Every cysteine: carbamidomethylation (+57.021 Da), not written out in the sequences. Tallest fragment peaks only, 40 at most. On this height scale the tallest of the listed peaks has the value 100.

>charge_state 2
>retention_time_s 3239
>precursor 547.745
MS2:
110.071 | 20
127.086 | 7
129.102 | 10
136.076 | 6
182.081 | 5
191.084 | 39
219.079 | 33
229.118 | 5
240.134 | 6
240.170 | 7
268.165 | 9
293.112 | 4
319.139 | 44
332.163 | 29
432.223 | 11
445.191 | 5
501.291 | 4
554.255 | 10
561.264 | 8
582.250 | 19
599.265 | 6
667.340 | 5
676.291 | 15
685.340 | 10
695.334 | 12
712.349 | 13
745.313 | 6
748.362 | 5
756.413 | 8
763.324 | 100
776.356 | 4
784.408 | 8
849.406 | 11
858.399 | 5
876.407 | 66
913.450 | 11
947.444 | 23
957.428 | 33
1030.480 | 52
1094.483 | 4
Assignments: y1 (182.081), y2 (319.139), y3 (432.223), y4 (561.264), y5 (676.291), y6 (763.324), y7 (876.407), y8 (947.444), b2 (219.079), b3 (332.163), y6-H2O (745.313), y7-H2O (858.399), b3-CH4SO (268.165), b6-CH4SO (599.265), b7-CH4SO (712.349), b8-CH4SO (849.406), a2 (191.084), precursor (1094.483), int(ISDE) (445.191), imm. H (110.071), imm. Y (136.076)
First choice: M(ox)AISDELHY (very high, 99%)
Mods: oxidation on M1
Chemical formula: C47H71N11O17S
Calculated mass: 1093.4750 Da
Intensity explained: 68%
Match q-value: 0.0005
Protein match: Vacuolar protein sorting-associated protein 35 (VPS35, Q96QK1)
Location: 68-76
Neutral mass: 1093.475 Da
Residues the ladder does not order: none

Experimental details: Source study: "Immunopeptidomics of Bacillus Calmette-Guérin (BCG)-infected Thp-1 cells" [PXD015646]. The sample: organism: Homo sapiens infected with Mycobacterium bovis BCG; strain: THP-1; material: macrophage-like cells (PMA-differentiated); treatment: infection with BCG-GFP; extract: HLA class I-bound peptides (W6/32 immunoprecipitation); fraction: pooled even HPLC fractions. Digestion protocol: none (no protease). What were the spectra measured on? Orbitrap Fusion Lumos.